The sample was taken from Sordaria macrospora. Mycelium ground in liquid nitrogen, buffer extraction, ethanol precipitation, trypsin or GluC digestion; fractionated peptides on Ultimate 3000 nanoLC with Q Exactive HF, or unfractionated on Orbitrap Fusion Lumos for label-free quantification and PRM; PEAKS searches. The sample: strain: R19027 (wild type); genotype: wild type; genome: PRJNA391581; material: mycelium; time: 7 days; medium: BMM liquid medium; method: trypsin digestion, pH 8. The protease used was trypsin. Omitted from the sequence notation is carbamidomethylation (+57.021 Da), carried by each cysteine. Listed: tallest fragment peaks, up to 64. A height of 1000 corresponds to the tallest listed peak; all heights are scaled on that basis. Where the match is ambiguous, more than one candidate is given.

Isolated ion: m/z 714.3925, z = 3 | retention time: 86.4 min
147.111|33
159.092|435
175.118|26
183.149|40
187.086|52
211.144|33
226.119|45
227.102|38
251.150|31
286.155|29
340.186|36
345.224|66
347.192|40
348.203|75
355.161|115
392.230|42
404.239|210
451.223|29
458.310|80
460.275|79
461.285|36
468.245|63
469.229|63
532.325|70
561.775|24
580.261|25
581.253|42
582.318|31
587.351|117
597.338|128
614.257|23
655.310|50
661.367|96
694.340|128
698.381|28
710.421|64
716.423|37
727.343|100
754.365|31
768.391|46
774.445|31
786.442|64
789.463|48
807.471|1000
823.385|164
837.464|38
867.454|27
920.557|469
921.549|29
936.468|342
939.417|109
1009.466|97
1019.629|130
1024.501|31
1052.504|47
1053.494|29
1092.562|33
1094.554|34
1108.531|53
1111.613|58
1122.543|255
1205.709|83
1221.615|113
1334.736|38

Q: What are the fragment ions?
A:
147.111  y1
347.192  y3
460.275  y4
597.338  y5
710.421  y6
807.471  y7
404.239  y7²⁺
920.557  y8
1019.629  y9
1205.709  y10
1334.736  y11
837.464  y14²⁺
211.144  b2
468.245  b4
694.340  b6
936.468  b8
1122.543  b9
1221.615  b10
789.463  y7-H2O
451.223  b4-NH3
183.149  a2
1094.554  a9
226.119  int. PQ
227.102  int. EP
251.150  int. LH
286.155  int. WV
340.186  int. PEL
348.203  int. PLH
355.161  int. PQE
461.285  int. LPLH
469.229  int. EPEL
532.325  int. PLHLA
581.253  int. PQEPE
655.310  int. PELEW
661.367  int. PLHLAE
159.092  Imm-W

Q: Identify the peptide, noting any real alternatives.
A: IPQEPELEWVLPLHLAEK
Confidence: 0.99

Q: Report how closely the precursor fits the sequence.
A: Error in ppm: -0.5 (calculated m/z 714.3929).

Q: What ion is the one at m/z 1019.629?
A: The peak at m/z 1019.629 is assigned to y9, which represents the last 9 residues (VLPLHLAEK), charge 1+.